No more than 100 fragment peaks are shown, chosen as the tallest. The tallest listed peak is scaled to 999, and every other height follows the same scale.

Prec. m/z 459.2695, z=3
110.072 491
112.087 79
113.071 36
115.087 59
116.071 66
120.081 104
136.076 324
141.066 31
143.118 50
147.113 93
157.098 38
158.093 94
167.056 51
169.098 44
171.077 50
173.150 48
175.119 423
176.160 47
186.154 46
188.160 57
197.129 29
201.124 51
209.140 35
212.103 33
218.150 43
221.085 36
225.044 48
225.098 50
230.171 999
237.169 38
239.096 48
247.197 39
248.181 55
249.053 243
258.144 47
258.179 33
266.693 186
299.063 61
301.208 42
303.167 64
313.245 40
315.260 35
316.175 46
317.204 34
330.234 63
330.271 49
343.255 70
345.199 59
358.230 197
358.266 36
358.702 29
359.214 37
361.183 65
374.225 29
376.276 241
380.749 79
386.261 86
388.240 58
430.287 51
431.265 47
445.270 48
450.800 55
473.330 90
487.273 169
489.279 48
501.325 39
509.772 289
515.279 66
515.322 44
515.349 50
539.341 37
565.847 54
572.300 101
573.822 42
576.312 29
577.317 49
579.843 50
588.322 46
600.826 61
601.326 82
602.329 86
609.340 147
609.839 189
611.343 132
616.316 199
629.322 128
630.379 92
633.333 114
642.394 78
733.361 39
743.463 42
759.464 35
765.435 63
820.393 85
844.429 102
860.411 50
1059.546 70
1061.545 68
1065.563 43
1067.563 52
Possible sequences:
* (+229.16)-QEELDRK(+229.16) - 0.90
Molecular formula: C53[13C]8H104N14[15N]2O19 | Monoisotopic mass: 1374.7873 Da | Share of listed intensity explained: 29% | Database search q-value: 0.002 | Organism: Drosophila melanogaster | Neutral mass: 1374.787 Da | Residues whose order the peaks leave open: L4-D5
Fragment matches:
  112.09 imm R-NH3
  230.17 whole tag
  258.18 y2-NH3(2+)
  266.69 y2(2+)
  330.23 a1
  358.23 b1
  358.27 y1-H2O
  376.28 y1
  380.75 y4(2+)
  445.27 y5(2+)
  487.27 b2
  515.35 y2-NH3
  588.32 a3
  616.32 b3
  630.38 y3-NH3
  743.46 y4-NH3
  844.43 b5

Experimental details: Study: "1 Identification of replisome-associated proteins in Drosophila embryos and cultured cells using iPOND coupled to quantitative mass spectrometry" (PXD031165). Species sampled: Drosophila melanogaster. Sample conditions: extract: iPOND streptavidin pull-down of EdU-labelled nascent chromatin; multiplexed conditions: EdU pulse and thymidine chase replicates. Proteins were digested with trypsin. These are HCD spectra.